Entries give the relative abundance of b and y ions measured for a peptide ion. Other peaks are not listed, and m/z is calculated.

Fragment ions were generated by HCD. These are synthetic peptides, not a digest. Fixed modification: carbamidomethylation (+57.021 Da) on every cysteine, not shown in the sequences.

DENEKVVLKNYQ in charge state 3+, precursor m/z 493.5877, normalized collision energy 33
-----
147.076 (92%) y1
245.077 (64%) b2
308.632 (5%) b5++
310.140 (31%) y2
333.184 (8%) y5++
358.167 (3%) b6++
359.120 (19%) b3
382.719 (4%) y6++
424.183 (17%) y3
488.162 (53%) b4
496.300 (12%) y8++
528.290 (3%) b9++
552.278 (79%) y4
560.822 (5%) y9++
585.312 (15%) b10++
616.257 (24%) b5
617.843 (35%) y10++
665.362 (100%) y5
682.364 (6%) y11++
715.326 (88%) b6
764.430 (35%) y6
814.394 (18%) b7
863.499 (14%) y7
927.478 (9%) b8
991.594 (4%) y8
1055.573 (1%) b9
-----

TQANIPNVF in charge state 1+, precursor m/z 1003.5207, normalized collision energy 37
-----
166.086 (5%) y1
230.114 (100%) b2
265.155 (5%) y2
301.151 (45%) b3
379.198 (3%) y3
415.194 (34%) b4
476.250 (20%) y4
528.278 (12%) b5
-----

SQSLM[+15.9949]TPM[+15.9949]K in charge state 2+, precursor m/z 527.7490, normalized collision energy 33
-----
147.113 (7%) y1
216.098 (82%) b2
294.148 (5%) y2
303.130 (12%) b3
376.688 (1%) y6++
391.201 (42%) y3
484.233 (1%) y8++
492.249 (22%) y4
639.284 (25%) y5
752.368 (21%) y6
839.400 (100%) y7
-----

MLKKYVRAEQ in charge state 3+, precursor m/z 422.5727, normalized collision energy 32
-----
147.076 (36%) y1
245.132 (14%) b2
373.227 (5%) b3
447.246 (22%) y7++
460.281 (9%) b7++
495.799 (9%) b8++
503.257 (36%) y4
511.293 (41%) y8++
560.321 (84%) b9++
567.835 (50%) y9++
602.326 (45%) y5
765.389 (94%) y6
893.484 (100%) y7
-----

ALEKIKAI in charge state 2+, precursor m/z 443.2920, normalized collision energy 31
-----
132.102 (55%) y1
185.128 (80%) b2
203.139 (35%) y2
286.710 (4%) y5++
314.171 (12%) b3
331.234 (63%) y3
342.226 (45%) b6++
351.231 (18%) y6++
377.745 (18%) b7++
407.773 (42%) y7++
442.266 (17%) b4
444.318 (32%) y4
555.350 (41%) b5
572.413 (56%) y5
683.445 (49%) b6
701.456 (100%) y6
754.482 (21%) b7
814.540 (9%) y7
-----

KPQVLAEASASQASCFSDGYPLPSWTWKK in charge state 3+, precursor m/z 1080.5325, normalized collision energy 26
-----
147.113 (8%) y1
226.155 (8%) b2
466.753 (8%) y7++
562.335 (8%) y4
566.366 (15%) b5
571.821 (8%) y9++
637.403 (15%) b6
641.344 (15%) b13++
681.864 (23%) y11++
837.483 (15%) b8
932.499 (77%) y7
967.949 (8%) b19++
995.552 (15%) b10
1015.477 (15%) y17++
1049.481 (15%) b20++
1082.584 (15%) b11
1142.636 (100%) y9
1210.643 (15%) b12
1237.576 (8%) y22++
1281.680 (23%) b13
1362.720 (15%) y11
1394.158 (23%) y25++
1477.747 (15%) y12
1507.721 (15%) y27++
1564.779 (15%) y13
1711.848 (15%) y14
1877.870 (15%) b18
-----

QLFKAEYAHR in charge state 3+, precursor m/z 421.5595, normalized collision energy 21
-----
156.593 (3%) y2++
175.119 (14%) y1
192.111 (6%) y3++
242.150 (9%) b2
273.643 (20%) y4++
312.178 (22%) y2
338.164 (2%) y5++
373.683 (14%) y6++
383.215 (34%) y3
437.730 (22%) y7++
476.250 (3%) b8++
511.264 (100%) y8++
546.278 (62%) y4
567.806 (24%) y9++
675.321 (7%) y5
717.393 (3%) b6
746.358 (13%) y6
-----

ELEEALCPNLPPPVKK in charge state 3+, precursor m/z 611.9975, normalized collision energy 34
-----
147.113 (8%) y1
243.134 (11%) b2
275.208 (6%) y2
284.694 (4%) y5++
333.221 (13%) y6++
372.177 (3%) b3
471.329 (13%) y4
495.311 (14%) y9++
501.219 (2%) b4
568.382 (37%) y5
572.256 (6%) b5
575.326 (13%) y10++
631.868 (3%) y11++
665.434 (100%) y6
667.387 (3%) y12++
685.340 (4%) b6
731.908 (2%) y13++
778.519 (9%) y7
796.429 (2%) y14++
845.371 (2%) b7
892.561 (4%) y8
989.614 (41%) y9
1149.645 (7%) y10
-----

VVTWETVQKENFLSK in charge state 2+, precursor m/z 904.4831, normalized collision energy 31
-----
147.113 (17%) y1
199.144 (46%) b2
234.145 (59%) y2
300.192 (37%) b3
347.229 (20%) y3
486.271 (4%) b4
494.297 (11%) y4
597.330 (13%) y10++
608.340 (20%) y5
615.314 (11%) b5
657.838 (4%) b11++
661.851 (15%) y11++
716.361 (9%) b6
731.372 (7%) b12++
737.383 (26%) y6
754.891 (43%) y12++
787.914 (2%) b13++
805.415 (100%) y13++
815.430 (4%) b7
831.430 (2%) b14++
854.949 (15%) y14++
865.478 (33%) y7
943.488 (7%) b8
993.536 (41%) y8
1092.605 (30%) y9
1193.652 (61%) y10
1200.626 (9%) b10
1314.669 (7%) b11
1322.695 (46%) y11
1461.737 (7%) b12
1508.774 (17%) y12
1574.821 (4%) b13
1609.822 (22%) y13
-----

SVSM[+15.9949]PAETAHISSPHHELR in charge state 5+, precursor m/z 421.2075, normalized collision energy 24
-----
175.119 (3%) y1
187.108 (12%) b2
274.140 (9%) b3
277.656 (13%) y4++
288.203 (8%) y2
346.185 (3%) y5++
394.712 (6%) y6++
404.879 (16%) y10+++
417.246 (5%) y3
421.175 (21%) b4
428.558 (7%) y11+++
438.228 (4%) y7++
462.241 (20%) y12+++
481.744 (16%) y8++
505.255 (73%) y13+++
518.228 (16%) b5
528.934 (14%) y14+++
538.286 (13%) y9++
554.305 (12%) y4
561.285 (100%) y15+++
606.815 (12%) y10++
610.297 (3%) y16+++
642.334 (7%) y11++
691.363 (2%) y5
692.858 (5%) y12++
757.379 (8%) y13++
788.416 (3%) y6
792.898 (8%) y14++
962.480 (5%) y8
-----

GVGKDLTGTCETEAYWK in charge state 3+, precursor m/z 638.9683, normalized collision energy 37
-----
147.113 (43%) y1
157.097 (34%) b2
214.119 (5%) b3
333.192 (100%) y2
342.214 (4%) b4
457.241 (14%) b5
496.255 (41%) y3
543.732 (1%) y8++
567.293 (46%) y4
570.325 (17%) b6
671.372 (15%) b7
696.335 (22%) y5
728.394 (14%) b8
797.383 (43%) y6
829.441 (7%) b9
926.425 (19%) y7
989.472 (1%) b10
1086.456 (11%) y8
1118.515 (2%) b11
1244.525 (3%) y10
1345.573 (2%) y11
-----

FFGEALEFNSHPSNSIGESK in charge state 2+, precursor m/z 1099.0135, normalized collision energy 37
-----
147.113 (14%) y1
234.145 (57%) y2
295.144 (40%) b2
352.166 (34%) b3
420.209 (59%) y4
528.259 (1%) y10++
533.293 (16%) y5
552.245 (9%) b5
620.325 (23%) y6
640.291 (2%) b11++
665.329 (4%) b6
702.331 (3%) y13++
734.368 (11%) y7
794.372 (5%) b7
821.400 (14%) y8
823.394 (2%) y15++
918.453 (100%) y9
1055.512 (7%) y10
1142.544 (9%) y11
1256.587 (6%) y12
1279.574 (3%) b11
1403.655 (7%) y13
1532.698 (5%) y14
1645.782 (3%) y15
1716.819 (2%) y16
-----

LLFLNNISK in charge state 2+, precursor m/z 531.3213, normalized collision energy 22
-----
147.113 (2%) y1
227.175 (43%) b2
234.145 (4%) y2
374.244 (9%) b3
418.237 (18%) y7++
461.272 (1%) y4
474.779 (4%) y8++
487.328 (2%) b4
575.315 (13%) y5
688.399 (19%) y6
835.467 (100%) y7
948.551 (7%) y8
-----